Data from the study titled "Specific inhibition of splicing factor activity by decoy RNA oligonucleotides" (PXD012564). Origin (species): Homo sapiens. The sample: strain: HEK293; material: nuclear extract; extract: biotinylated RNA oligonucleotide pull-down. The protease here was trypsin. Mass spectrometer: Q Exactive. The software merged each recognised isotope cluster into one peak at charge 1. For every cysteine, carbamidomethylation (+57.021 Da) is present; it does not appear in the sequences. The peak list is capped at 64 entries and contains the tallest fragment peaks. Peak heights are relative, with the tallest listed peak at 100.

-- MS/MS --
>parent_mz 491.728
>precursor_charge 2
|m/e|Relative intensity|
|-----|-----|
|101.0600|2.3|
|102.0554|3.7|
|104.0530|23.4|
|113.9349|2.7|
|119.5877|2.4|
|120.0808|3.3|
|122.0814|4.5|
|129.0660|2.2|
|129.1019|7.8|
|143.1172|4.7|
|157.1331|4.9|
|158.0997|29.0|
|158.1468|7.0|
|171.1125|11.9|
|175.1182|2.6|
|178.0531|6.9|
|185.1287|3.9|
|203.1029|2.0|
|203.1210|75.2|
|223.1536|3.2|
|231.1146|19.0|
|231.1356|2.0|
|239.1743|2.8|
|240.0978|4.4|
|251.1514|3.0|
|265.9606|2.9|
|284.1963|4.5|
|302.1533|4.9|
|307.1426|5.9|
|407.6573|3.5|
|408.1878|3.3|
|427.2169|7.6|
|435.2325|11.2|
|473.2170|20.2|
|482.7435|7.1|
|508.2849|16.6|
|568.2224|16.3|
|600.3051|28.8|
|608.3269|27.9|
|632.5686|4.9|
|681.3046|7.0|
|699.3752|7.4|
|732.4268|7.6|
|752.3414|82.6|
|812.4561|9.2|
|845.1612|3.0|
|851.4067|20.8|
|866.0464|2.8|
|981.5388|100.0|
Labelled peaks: y2 = 307.1426, y3 = 408.1878, y4 = 568.2224, y5 = 681.3046, y6 = 752.3414, y7 = 851.4067, b2 = 231.1146, b3 = 302.1533, y1-H2O = 129.1019, a2 = 203.1210, internal VA-CO = 143.1172, internal AL-CO = 157.1331, internal VA = 171.1125, internal AL = 185.1287, internal VAL = 284.1963, immonium M = 104.0530
Leading candidate: MVALCTCK - 99%
Formula: C39H71N11O12S3
Intensity explained: 46%
Bonds covered: 6 of 7
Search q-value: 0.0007
Source protein: CDGSH iron-sulfur domain-containing protein 3, mitochondrial (CISD3, P0C7P0)
Taxon: Homo sapiens
Precursor neutral mass: 981.441 Da
Residues the ladder does not order: C7-K8